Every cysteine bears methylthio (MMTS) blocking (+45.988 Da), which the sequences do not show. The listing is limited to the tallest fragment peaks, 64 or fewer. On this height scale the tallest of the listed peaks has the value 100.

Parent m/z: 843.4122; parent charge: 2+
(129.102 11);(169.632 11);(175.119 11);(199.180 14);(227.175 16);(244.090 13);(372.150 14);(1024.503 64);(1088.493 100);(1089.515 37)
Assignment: LIDQQPEM[Oxidation]NPVETR
P(correct): 60%
Neutral mass: 1684.810 Da
Fragment ions: y1 = 175.12; a2 = 199.18; b2 = 227.18; internal DQ = 244.09; internal DQQ = 372.15; y9-CH4SO = 1024.50; y9 = 1088.49

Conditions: The sample is from Saccharomyces cerevisiae. Protein digestion was performed with trypsin. Spectra from Q Exactive.